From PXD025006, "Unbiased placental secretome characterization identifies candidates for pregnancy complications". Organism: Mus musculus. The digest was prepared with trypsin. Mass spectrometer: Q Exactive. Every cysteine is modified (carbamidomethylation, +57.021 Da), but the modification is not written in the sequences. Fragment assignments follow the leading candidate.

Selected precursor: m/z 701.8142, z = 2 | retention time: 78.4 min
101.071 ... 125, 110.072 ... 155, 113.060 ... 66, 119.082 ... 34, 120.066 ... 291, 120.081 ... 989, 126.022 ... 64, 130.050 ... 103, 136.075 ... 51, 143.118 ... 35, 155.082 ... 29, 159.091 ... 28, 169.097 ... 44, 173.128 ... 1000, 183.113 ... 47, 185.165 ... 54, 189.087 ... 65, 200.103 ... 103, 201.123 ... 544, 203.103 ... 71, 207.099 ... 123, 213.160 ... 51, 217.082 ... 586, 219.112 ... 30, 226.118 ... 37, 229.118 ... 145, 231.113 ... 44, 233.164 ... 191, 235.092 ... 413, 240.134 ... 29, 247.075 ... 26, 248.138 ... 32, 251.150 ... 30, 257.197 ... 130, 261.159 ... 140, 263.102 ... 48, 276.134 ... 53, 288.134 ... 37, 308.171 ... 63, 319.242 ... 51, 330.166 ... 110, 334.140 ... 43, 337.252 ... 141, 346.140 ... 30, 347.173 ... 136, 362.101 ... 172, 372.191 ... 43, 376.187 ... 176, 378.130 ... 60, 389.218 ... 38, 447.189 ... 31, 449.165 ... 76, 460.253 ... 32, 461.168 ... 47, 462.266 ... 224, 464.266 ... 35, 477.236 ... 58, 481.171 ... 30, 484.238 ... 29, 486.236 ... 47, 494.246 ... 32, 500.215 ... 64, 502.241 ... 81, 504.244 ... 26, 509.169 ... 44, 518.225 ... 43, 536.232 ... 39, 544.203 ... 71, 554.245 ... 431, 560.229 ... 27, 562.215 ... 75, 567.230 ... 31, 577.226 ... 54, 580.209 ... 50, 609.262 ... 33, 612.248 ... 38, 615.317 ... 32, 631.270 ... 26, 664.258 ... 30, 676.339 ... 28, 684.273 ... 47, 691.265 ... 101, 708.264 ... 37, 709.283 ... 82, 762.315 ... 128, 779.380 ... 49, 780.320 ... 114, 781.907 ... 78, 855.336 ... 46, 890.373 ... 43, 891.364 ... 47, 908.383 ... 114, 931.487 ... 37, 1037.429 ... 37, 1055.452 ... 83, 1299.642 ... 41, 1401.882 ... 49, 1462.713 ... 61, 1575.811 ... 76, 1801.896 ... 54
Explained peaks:
imm. Q: 101.07
y1: 120.07
imm. F: 120.08
a2: 173.13
b2-18: 183.11
internal-AQ: 200.10
b2: 201.12
y2-18: 217.08
internal-FA: 219.11
internal-LD: 229.12
internal-VM: 231.11
internal-FL-28: 233.16
y2: 235.09
internal-MD: 247.08
internal-QF-28: 248.14
internal-FL: 261.16
internal-DF: 263.10
internal-QF: 276.13
y3-18: 330.17
internal-DFA: 334.14
internal-VMD: 346.14
internal-FAQ: 347.17
internal-MDD: 362.10
internal-FLD: 376.19
internal-DDF: 378.13
internal-QFL: 389.22
b4: 447.19
internal-DDFA: 449.17
internal-AQFL: 460.25
internal-VMDD: 461.17
y4-18: 477.24
internal-QFLD: 504.24
internal-MDDF: 509.17
b5-18: 544.20
b5: 562.22
b6-18: 691.27
b6: 709.28
b7-18: 762.32
b7: 780.32
b8-18: 890.37
b8-17: 891.36
b8: 908.38
b9-18: 1037.43
b9: 1055.45
Best match: TVMDDFAQFLDT (0.99)
Theoretical neutral mass: 1401.6122 Da
Error: +1.2 ppm
Matched intensity: 66%
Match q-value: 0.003
From protein: Albumin (Alb, P07724)
Measured neutral mass: 1401.614 Da